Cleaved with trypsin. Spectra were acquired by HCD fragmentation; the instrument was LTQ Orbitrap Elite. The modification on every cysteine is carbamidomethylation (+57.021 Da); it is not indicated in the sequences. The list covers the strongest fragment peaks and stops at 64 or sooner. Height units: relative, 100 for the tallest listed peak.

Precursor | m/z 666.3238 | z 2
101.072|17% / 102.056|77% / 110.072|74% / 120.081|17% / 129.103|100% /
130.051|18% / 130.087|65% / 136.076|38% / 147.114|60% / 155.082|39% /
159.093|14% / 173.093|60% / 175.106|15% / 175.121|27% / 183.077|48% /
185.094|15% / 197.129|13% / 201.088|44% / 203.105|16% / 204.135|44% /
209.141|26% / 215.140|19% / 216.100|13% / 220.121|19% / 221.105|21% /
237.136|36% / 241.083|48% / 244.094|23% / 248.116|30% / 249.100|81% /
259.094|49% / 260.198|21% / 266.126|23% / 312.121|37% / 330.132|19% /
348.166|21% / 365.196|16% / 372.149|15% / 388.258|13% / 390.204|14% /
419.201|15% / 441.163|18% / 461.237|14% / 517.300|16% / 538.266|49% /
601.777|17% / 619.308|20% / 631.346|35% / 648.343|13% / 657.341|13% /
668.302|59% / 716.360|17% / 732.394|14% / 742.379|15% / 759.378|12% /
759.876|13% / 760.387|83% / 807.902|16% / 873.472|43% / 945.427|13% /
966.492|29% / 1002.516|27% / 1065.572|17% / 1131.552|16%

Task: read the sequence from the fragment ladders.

The precursor has m/z 666.3238 and charge 2+, which gives a neutral mass of 1330.633 Da.

From a start of water plus a proton (19.018), the y ions read from the C-terminal end:
y1 147.114: +128.096 = K
y2 260.198: +113.084 = L/I
y3 388.258: +128.060 = Q
y4 517.300: +129.042 = E
y5 631.346: +114.046 = N
y6 760.387: +129.041 = E
y7 873.472: +113.085 = L/I
y8 1002.516: +129.044 = E
y9 1131.552: +129.036 = E
MH+ - last y ion: 200.09 = maybe A + E; order not shown

b ladder, starting at 1.007 for a proton, read from the N-terminus:
b2 201.088: +200.081 = maybe A + E; order not shown
b3 330.132: +129.044 = E

Partial sequence: [gap 200.081]EELENEQLK. I and L are not distinguished.

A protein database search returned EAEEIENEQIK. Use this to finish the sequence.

- EA: calculated 200.080, observed 200.081
Its calculated mass is 1330.625 Da, and the precursor gives 1330.633.

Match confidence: very high, 99%
Explained peaks: {"y1": 147.114, "y2": 260.198, "y3": 388.258, "y4": 517.300, "y5": 631.346, "y6": 760.387, "y7": 873.472, "y8": 1002.516, "y9": 1131.552, "b2": 201.088, "b3": 330.132, "y1-H2O": 129.103, "y1-NH3": 130.087, "y6-H2O": 742.379, "b2-H2O": 183.077, "b3-H2O": 312.121, "b4-H2O": 441.163, "a1": 102.056, "a2": 173.093, "Q immonium": 101.072}